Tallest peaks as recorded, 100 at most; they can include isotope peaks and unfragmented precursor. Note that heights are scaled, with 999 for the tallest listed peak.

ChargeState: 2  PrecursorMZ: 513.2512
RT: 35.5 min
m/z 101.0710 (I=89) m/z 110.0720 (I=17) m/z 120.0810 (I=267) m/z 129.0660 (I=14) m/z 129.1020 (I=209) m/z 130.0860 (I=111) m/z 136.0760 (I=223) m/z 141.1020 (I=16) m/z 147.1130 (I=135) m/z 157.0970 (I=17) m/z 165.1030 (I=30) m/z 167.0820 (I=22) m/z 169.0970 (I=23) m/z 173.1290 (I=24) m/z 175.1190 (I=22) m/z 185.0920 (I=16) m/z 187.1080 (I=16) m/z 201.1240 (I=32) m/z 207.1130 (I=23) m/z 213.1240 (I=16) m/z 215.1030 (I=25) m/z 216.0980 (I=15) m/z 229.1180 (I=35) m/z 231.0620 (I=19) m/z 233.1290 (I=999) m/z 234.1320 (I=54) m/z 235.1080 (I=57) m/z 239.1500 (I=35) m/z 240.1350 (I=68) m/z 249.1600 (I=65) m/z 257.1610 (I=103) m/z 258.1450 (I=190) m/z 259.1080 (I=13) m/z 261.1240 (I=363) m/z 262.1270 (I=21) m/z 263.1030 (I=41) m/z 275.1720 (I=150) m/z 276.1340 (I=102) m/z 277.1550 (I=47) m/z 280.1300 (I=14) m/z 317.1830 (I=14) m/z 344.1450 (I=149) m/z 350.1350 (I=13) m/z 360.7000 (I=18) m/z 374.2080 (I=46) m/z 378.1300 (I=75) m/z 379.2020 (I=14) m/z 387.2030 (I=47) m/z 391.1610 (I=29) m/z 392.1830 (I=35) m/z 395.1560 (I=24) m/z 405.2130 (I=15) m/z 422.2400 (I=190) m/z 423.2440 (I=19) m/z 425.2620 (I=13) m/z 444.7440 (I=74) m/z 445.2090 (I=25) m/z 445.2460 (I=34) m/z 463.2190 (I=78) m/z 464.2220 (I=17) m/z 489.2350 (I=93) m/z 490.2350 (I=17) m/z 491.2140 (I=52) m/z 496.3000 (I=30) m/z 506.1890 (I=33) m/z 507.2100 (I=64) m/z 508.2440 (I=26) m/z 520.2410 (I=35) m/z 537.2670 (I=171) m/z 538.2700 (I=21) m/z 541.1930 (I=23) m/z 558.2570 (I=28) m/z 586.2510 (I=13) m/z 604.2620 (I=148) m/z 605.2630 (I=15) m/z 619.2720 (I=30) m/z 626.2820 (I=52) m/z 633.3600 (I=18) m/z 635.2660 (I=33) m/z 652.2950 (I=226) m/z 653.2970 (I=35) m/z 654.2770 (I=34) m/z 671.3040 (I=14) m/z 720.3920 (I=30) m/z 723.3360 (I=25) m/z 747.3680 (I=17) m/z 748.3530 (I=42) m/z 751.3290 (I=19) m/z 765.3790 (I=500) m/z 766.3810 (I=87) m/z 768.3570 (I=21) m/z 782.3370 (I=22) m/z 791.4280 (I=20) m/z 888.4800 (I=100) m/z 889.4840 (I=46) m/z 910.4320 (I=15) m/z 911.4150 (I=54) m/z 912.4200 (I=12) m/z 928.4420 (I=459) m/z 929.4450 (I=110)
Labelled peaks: [(147.1130, "y1 +K"), (275.1720, "y2 +Q"), (422.2400, "y3 +F"), (537.2670, "y4 +D"), (652.2950, "y5 +D"), (765.3790, "y6 +L"), (928.4420, "y7 +Y"), (261.1240, "b2 +PY"), (374.2080, "b3 +L"), (489.2350, "b4 +D"), (604.2620, "b5 +D"), (751.3290, "b6 +F"), (129.1020, "y1-H2O"), (130.0860, "y1-NH3"), (257.1610, "y2-H2O"), (258.1450, "y2-NH3"), (405.2130, "y3-NH3"), (520.2410, "y4-NH3"), (635.2660, "y5-NH3"), (747.3680, "y6-H2O"), (748.3530, "y6-NH3"), (910.4320, "y7-H2O"), (911.4150, "y7-NH3"), (586.2510, "b5-H2O"), (233.1290, "a2"), (723.3360, "a6"), (201.1240, "internal LD-CO"), (229.1180, "internal LD"), (231.0620, "internal DD"), (235.1080, "internal DF-CO"), (249.1600, "internal YL-CO"), (263.1030, "internal DF"), (276.1340, "internal FQ"), (277.1550, "internal YL"), (344.1450, "internal LDD"), (378.1300, "internal DDF"), (391.1610, "internal DFQ"), (392.1830, "internal YLD"), (491.2140, "internal LDDF"), (506.1890, "internal DDFQ"), (507.2100, "internal YLDD"), (101.0710, "imm Q"), (120.0810, "imm F"), (136.0760, "imm Y"), (234.1320, "a2 13C"), (262.1270, "b2 13C"), (423.2440, "y3 13C"), (490.2350, "b4 13C"), (538.2700, "y4 13C"), (605.2630, "b5 13C"), (653.2970, "y5 13C"), (766.3810, "y6 13C"), (912.4200, "y7-NH3 13C"), (929.4450, "y7 13C")]
Best match: PYLDDFQK
Estimated confidence: 0.99
Mods: none
Explained intensity: 83%
Bond coverage: 7 of 7
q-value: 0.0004
From protein: Apolipoprotein A-I (APOA1, P02647)
Organism: Homo sapiens
Measured neutral mass: 1024.488 Da

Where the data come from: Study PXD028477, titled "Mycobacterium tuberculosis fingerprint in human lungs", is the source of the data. Species listed for the study: Homo sapiens and Mycobacterium tuberculosis H37Rv. Conditions of this sample: material: exhaled breath condensate; extract: total protein, trypsin digest. The sample was digested using trypsin. Instrument: Q Exactive HF-X.